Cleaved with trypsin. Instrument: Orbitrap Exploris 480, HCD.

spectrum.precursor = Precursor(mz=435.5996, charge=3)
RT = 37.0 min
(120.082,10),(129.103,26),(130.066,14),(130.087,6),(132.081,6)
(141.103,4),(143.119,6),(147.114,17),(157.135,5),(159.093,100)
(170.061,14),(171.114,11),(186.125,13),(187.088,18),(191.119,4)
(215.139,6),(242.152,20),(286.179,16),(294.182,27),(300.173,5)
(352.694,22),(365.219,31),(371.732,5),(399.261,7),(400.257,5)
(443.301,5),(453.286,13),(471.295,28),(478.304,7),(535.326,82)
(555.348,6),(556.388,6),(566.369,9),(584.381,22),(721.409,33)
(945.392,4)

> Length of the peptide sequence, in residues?
Residue count: 12.

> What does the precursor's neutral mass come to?
Evaluating 3 × (m/z − 1.00728) gives 1303.777 Da.

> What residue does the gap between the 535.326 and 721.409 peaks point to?
Between the peaks lies a gap of 186.083, matching tryptophan (W), for which the residue mass is 186.079.

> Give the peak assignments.
147.114 → y1 +K
294.182 → y2 +F
365.219 → y3 +A
478.304 → y4 +L
535.326 → y5 +G
721.409 → y6 +W
186.125 → b2 +GK
400.257 → b4 +TL
471.295 → b5 +A
584.381 → b6 +L
129.103 → y1-18
130.087 → y1-17
352.694 → y6-17^2
453.286 → b5-18
566.369 → b6-18
443.301 → a5
556.388 → a6
143.119 → int GL-28
171.114 → int GL
215.139 → int TL
242.152 → int GLA
286.179 → int TLA
300.173 → int LW
399.261 → int TLAL
120.082 → Imm-F
159.093 → Imm-W

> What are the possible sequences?
GKTLALWGLAFK (99%)

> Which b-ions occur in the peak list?
b2, b4, b5 and b6.